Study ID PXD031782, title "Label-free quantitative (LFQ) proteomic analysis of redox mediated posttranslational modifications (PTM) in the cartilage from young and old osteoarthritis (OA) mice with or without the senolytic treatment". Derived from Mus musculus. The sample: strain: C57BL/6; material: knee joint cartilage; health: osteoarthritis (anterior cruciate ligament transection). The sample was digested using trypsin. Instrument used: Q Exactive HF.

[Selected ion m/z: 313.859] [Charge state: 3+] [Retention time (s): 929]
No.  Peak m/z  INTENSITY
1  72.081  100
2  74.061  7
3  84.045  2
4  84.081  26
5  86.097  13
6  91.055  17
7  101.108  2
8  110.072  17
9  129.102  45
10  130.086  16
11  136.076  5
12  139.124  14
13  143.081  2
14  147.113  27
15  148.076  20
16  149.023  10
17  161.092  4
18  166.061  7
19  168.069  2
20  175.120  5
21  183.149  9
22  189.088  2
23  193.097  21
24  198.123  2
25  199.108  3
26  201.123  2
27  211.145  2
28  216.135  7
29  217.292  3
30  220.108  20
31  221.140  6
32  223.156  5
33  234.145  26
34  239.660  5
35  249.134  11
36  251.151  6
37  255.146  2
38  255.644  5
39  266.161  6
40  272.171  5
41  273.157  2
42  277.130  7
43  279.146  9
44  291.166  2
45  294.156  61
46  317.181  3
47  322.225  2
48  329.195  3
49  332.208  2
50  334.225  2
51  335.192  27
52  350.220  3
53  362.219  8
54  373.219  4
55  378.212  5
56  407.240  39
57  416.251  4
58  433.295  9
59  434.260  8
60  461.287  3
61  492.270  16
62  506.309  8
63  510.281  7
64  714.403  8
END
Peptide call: [Carbamidomethyl]-VHIVVTSK (about even, 55%) or VH[Carbamidomethyl]IVVTSK (less likely, 20%)
These differ only in where the modification sits.
Annotated peaks (first sequence): 147.113 = y1 | 74.061 = y1(2+) | 234.145 = y2 | 335.192 = y3 | 434.260 = y4 | 294.156 = b2 | 407.240 = b3 | 506.309 = b4 | 130.086 = y1-NH3 | 216.135 = y2-H2O | 317.181 = y3-H2O | 416.251 = y4-H2O | 129.102 = a1 | 266.161 = a2 | 161.092 = int. TS-CO | 189.088 = int. TS | 201.123 = int. VT | 223.156 = int. HI-CO | 251.151 = int. HI | 350.220 = int. HIV | 72.081 = immonium V | 84.081 = immonium K-NH3 | 86.097 = immonium L/I | 101.108 = immonium K | 110.072 = immonium H